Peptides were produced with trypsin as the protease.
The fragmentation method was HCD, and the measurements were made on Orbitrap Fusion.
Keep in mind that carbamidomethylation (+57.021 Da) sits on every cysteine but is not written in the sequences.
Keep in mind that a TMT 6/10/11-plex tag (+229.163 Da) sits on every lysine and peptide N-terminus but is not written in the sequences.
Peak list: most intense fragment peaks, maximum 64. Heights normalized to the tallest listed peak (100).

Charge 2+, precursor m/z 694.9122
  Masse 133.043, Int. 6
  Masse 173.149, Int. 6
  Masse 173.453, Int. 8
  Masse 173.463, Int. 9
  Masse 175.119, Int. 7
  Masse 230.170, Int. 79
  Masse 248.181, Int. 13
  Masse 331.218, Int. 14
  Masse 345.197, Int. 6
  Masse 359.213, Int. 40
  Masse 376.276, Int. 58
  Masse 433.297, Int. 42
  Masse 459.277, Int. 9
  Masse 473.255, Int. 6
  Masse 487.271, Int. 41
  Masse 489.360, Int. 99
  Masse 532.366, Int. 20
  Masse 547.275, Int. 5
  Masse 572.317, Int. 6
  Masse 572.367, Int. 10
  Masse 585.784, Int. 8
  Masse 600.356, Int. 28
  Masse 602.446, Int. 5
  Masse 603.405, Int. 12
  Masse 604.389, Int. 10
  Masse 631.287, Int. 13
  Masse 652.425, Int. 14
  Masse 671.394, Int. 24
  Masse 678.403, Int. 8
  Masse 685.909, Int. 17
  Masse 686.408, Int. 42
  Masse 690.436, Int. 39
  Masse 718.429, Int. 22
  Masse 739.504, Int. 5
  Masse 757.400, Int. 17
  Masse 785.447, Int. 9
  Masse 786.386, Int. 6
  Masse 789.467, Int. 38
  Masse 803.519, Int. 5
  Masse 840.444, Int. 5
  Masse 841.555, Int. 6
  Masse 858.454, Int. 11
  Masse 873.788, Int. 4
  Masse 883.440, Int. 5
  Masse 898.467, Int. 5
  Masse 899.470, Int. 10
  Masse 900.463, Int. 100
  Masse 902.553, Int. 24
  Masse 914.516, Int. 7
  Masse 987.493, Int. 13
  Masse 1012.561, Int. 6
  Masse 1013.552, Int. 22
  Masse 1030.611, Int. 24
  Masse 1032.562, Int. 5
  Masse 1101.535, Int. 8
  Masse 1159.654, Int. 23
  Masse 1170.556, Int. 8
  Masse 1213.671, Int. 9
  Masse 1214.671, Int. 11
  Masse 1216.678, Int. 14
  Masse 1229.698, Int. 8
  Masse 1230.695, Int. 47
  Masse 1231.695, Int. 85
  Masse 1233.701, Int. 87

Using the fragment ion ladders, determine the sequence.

The neutral mass of the precursor (m/z 694.9122, 2+) is 1387.810 Da.

Reading the y ions from the C-terminus, with water plus a proton (19.018) as the start:
y1 376.276: +357.258 = K(+229.16)
y2 489.360: +113.084 = L/I
y3 604.389: +115.029 = D
y4 718.429: +114.040 = N
y5 789.467: +71.038 = A
y6 902.553: +113.086 = L/I
y7 1030.611: +128.058 = Q
Spacing between the final y ion and MH+: 358.21 = E with the terminal +229.16

The b series is read from the N-terminus and starts from a proton (1.007):
b1 359.213: +358.206 = E with the terminal +229.16
b2 487.271: +128.058 = Q
b3 600.356: +113.085 = L/I
b4 671.394: +71.038 = A
b6 900.463: +229.069 = a gap, perhaps D + N
b7 1013.552: +113.089 = L/I
Subtracting water and the last b ion from MH+: 357.25 = K(+229.16)

We match the spectrum to EQLANDLK, calculated mass 1387.808 Da. The masses do not tell L from I, so that choice is not read from the ladders.

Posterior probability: 0.99
Peak annotations: whole tag 230.17, a1 331.22, b1 359.21, y1 376.28, a2 459.28, b2 487.27, y2 489.36, b3 600.36, y3 604.39, b4 671.39, precursor-H2O²⁺ 685.91, y4 718.43, y5 789.47, b6-NH3 883.44, b6 900.46, y6 902.55, b7 1013.55, y7 1030.61